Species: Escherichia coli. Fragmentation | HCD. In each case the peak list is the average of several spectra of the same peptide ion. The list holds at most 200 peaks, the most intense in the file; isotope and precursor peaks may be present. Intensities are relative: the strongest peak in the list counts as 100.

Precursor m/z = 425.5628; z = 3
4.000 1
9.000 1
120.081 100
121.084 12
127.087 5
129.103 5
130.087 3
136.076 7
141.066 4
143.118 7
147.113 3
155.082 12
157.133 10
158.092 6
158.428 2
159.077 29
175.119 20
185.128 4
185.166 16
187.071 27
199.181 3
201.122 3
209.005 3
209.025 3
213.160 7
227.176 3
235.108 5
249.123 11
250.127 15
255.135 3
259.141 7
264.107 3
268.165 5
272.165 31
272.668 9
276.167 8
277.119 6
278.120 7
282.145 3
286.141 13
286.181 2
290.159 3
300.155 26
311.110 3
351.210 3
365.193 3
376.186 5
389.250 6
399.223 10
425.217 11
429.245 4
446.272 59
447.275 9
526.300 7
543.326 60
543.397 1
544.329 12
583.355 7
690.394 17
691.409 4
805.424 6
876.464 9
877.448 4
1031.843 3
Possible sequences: {"DALVADFPGLTR": 0.99}
Modified residues: none
Explained intensity: 80%
Bonds covered: 10 of 11
Species: Escherichia coli
Order not shown by the fragments: D1-A2
Ions assigned:
- y1, 175.119
- y2, 276.167
- y3, 389.250
- y4, 446.272
- y5, 543.326
- y5 2+, 272.165
- y6, 690.394
- y7, 805.424
- y8, 876.464
- b2, 187.071
- b3, 300.155
- b4, 399.223
- y1-NH3, 158.092
- y2-NH3, 259.141
- y4-NH3, 429.245
- y5-NH3, 526.300
- b3-H2O, 282.145
- a2, 159.077
- internal-PG-CO, 127.087
- internal-PG, 155.082
- internal-AL-CO, 157.133
- internal-AL, 185.128
- internal-LV-CO, 185.166
- internal-LV, 213.160
- internal-PGL, 268.165
- internal-VAD, 286.141
- imm. F, 120.081
- imm. F iso1, 121.084
- y5 2+ iso1, 272.668
- y4 iso1, 447.275
- y5 iso1, 544.329
- y6 iso1, 691.409